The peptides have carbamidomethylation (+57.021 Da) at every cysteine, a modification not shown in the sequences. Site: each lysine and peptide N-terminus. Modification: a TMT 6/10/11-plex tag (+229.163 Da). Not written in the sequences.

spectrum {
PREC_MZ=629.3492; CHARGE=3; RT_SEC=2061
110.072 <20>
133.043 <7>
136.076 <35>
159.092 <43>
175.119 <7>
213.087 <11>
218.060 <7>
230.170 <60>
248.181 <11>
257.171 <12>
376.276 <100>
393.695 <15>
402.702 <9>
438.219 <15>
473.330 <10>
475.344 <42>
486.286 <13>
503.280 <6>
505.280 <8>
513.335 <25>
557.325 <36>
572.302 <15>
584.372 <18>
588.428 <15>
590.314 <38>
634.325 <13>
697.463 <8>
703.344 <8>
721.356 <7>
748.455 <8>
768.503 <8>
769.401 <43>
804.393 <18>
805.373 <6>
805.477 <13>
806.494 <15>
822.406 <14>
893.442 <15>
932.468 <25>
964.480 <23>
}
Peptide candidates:
1. AGGAAPDYWALAHK: confident
PTMs: only the fixed ones | Formula: C82[13C]8H134N20[15N]2O22 | Matched intensity: 56% | Bond coverage: 8 of 13 | Precursor neutral mass: 1885.026 Da
Marked peaks: y1 (376.28), whole tag (230.17), b7 (769.40), Imm-W (159.09), b5 (557.33), Imm-Y (136.08), b8 (932.47), y2 (513.34), Imm-H (110.07), y3 (584.37), b4 (486.29), y2²⁺ (257.17), internal PD (213.09), y4 (697.46)
Apparently also in the isolation window: STSESTAALGCLVK, charge 3, m/z 628.02; its peaks: y2 (475.34), b3 (505.28), y3 (588.43), b4 (634.33), b5 (721.36), y4 (748.46), y5 (805.48), b6 (822.41), b7 (893.44), b8 (964.48)

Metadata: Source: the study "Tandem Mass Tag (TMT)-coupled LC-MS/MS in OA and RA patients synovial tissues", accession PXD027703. Organism of origin: Homo sapiens. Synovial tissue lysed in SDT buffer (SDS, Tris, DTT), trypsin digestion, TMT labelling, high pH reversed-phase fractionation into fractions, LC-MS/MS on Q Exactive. Sample details: run type: fraction series; material: synovial tissue; mixed groups: rheumatoid arthritis pools and osteoarthritis pools; extract: high pH reversed-phase peptide fraction. The peptides come from proteins digested with trypsin. The fragmentation method was HCD, and the measurements were made on Q Exactive.